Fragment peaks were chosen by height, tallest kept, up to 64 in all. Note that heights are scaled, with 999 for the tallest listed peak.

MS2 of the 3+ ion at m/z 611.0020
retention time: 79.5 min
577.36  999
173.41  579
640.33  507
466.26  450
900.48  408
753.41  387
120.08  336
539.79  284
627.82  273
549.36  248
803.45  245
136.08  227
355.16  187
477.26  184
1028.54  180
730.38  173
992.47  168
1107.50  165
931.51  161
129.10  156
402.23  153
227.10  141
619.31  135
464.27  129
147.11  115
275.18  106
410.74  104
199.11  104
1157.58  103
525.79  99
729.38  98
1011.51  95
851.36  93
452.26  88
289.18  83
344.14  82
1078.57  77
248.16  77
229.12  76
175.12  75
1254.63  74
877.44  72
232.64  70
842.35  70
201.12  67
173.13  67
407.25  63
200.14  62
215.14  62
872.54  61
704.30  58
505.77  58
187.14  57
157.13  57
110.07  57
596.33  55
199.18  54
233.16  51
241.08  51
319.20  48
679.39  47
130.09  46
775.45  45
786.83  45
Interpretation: RLHGLPEQFLYGTATK, 99%
Monoisotopic mass: 1829.9788 Da
Precursor mass error: +2.9 ppm
Backbone bonds with an ion: 12 of 15
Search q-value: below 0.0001
Protein match: DNA topoisomerase 2-beta (TOP2B, Q02880)
Observed mass: 1829.984 Da
Peak identities:
- imm(H), 110.07
- imm(F), 120.08
- y1-H2O, 129.10
- y1-NH3, 130.09
- imm(Y), 136.08
- y1, 147.11
- internal-PE-CO, 199.11
- internal-PE, 227.10
- b4++, 232.64
- y2, 248.16
- b5++, 289.18
- y3, 319.20
- internal-PEQ, 355.16
- b7++, 402.23
- b3, 407.25
- b4, 464.27
- b8++, 466.26
- y5, 477.26
- y9-H2O++, 505.77
- b9++, 539.79
- a5, 549.36
- b5, 577.36
- b10++, 596.33
- y11-NH3++, 619.31
- y11++, 627.82
- y6, 640.33
- y7, 753.41
- a7, 775.45
- b7, 803.45
- y8, 900.48
- b8, 931.51
- y9-NH3, 1011.51
- y9, 1028.54
- b9, 1078.57
- y10, 1157.58
- y11, 1254.63

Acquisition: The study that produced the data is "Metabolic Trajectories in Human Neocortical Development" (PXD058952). The biological source of the sample is Homo sapiens. Proteins were subjected to digestion with trypsin. For these measurements the instrument was Orbitrap Fusion and fragmentation was done by HCD.